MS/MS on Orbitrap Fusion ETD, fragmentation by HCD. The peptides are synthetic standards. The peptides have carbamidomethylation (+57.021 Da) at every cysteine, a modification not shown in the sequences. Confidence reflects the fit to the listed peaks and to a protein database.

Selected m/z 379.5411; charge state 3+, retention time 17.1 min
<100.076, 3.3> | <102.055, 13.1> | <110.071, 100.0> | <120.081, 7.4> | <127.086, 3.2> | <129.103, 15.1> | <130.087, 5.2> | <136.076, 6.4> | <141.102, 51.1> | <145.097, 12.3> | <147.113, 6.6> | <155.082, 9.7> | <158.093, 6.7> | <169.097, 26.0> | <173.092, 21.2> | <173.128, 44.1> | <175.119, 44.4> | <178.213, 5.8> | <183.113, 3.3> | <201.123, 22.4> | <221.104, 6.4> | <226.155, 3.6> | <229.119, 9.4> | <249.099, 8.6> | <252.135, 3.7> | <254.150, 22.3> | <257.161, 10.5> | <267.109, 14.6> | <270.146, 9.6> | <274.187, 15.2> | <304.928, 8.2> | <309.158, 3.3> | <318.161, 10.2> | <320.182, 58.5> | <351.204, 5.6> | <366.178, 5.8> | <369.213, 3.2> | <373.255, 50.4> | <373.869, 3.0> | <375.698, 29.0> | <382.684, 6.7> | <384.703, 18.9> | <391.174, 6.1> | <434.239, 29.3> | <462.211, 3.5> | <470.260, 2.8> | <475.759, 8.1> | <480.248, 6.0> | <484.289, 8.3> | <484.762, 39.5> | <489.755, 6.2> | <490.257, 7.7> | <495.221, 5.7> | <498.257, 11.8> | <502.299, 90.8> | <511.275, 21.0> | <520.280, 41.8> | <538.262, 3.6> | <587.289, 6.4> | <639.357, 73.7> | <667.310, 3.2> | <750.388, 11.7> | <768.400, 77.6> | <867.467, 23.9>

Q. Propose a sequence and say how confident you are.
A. PATVEHEVVR (0.99)

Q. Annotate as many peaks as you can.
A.
  175.119 y1
  274.187 y2
  373.255 y3
  502.299 y4
  639.357 y5
  320.182 y5 2+
  768.400 y6
  384.703 y6 2+
  867.467 y7
  434.239 y7 2+
  484.762 y8 2+
  520.280 y9 2+
  169.097 b2
  270.146 b3
  369.213 b4
  498.257 b5
  318.161 b6 2+
  382.684 b7 2+
  158.093 y1-NH3
  257.161 y2-NH3
  484.289 y4-H2O
  750.388 y6-H2O
  375.698 y6-H2O 2+
  475.759 y8-H2O 2+
  511.275 y9-H2O 2+
  252.135 b3-H2O
  351.204 b4-H2O
  480.248 b5-H2O
  309.158 b6-H2O 2+
  141.102 a2
  470.260 a5
  145.097 internal-AT-CO
  155.082 internal-AT-H2O
  173.092 internal-AT
  173.128 internal-TV-CO
  183.113 internal-TV-H2O
  201.123 internal-TV
  229.119 internal-VE
  249.099 internal-EH-H2O
  267.109 internal-EH
  366.178 internal-VEH
  495.221 internal-VEHE
  102.055 immonium E
  110.071 immonium H

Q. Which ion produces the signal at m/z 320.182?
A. m/z 320.182 is y5 2+: the last 5 residues (HEVVR), charge 2+.

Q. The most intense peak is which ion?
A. Assignment for m/z 110.071: immonium H, i.e. the immonium ion of histidine.